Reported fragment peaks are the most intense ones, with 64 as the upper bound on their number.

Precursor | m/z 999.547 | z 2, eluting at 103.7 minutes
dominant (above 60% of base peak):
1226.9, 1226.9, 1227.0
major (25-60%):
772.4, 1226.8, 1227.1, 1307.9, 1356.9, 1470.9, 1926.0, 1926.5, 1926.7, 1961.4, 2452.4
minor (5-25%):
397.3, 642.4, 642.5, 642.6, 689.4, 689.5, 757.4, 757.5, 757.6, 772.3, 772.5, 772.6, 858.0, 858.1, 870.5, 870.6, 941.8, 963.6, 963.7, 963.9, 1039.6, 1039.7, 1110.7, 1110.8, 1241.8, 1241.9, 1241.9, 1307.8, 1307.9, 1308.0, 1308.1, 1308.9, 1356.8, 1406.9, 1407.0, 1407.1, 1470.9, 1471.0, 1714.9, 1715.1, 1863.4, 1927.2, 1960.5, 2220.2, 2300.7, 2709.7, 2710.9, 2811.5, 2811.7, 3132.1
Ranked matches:
1) [Carbamidomethyl]-ILLMDEPTSALDPIATLK, 0.35
2) anything else, 0.65
Neutral mass: 1997.079 Da
Marked peaks:
397.3: b3
642.5: y6
757.6: y7
772.4: b6
858.1: y16 2+
870.6: y8
941.8: y9
1039.6: b9-H2O
1110.8: b10-H2O
1226.9: y12
1241.9: b11
1356.9: b12
1470.9: y14
1715.1: y16

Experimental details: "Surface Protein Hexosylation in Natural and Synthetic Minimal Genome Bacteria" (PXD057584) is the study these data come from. The study's record names Mycoplasmoides genitalium G37 and Mycoplasma mycoides subsp. capri str. GM12. The proteins had been digested by trypsin. Measurements were performed with LTQ Orbitrap Velos Pro as the instrument. Fragments were measured at unit resolution, so match them within 0.5 m/z.